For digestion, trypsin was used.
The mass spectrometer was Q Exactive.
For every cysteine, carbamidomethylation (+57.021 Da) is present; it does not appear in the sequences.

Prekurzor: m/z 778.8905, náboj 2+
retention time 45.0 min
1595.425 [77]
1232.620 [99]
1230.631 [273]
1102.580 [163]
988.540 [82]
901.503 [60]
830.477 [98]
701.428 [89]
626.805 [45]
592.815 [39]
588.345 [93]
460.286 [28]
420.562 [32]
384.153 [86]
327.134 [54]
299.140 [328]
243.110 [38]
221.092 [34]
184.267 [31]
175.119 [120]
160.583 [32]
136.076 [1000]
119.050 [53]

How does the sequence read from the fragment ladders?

The neutral mass of the precursor (m/z 778.8905, 2+) is 1555.766 Da.

y series from the C-terminal end, starting value H2O + H+ (19.018):
y1 175.119: +156.101 = R
y? 460.286: +285.167 = a gap that could be V + W
y? 588.345: +128.059 = Q
y? 701.428: +113.083 = L/I
y? 830.477: +129.049 = E
y? 901.503: +71.026 = A
y? 988.540: +87.037 = S
y? 1102.580: +114.040 = N
y? 1230.631: +128.051 = a gap that could be Q, or A + G
Last y ion to whole peptide (MH+): 326.14 = tentatively Y + Y

b series (read from the N-terminus; start 1.007, a proton):
b2 327.134: +326.127 = tentatively Y + Y
b3 384.153: +57.019 = G

The complement of y 1102.580 lies 71.05 from b 384.153: A

What the steps support is [326.127 Da]GANSAELQ[285.167 Da]R; they leave the rest open. Mass does not tell L from I, so L stands for either.

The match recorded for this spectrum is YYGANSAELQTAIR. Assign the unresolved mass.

326.127 Da is YY, whose residues add up to 326.127.
285.167 Da is TAI, whose residues add up to 285.169.
Calculated mass 1555.763 Da; observed 1555.766 Da.

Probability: 99%
Assignments:
| m/z | ion |
|---|---|
| 136.076 | imm Y |
| 299.140 | a2+ |
| 1230.631 | y12+ |
| 1102.580 | y10+ |
| 175.119 | y1+ |
| 830.477 | y7+ |
| 588.345 | y5+ |
| 701.428 | y6+ |
| 384.153 | b3+ |
| 988.540 | y9+ |
| 901.503 | y8+ |
| 327.134 | b2+ |
| 243.110 | int GAN |
| 221.092 | int YG |
| 460.286 | y4+ |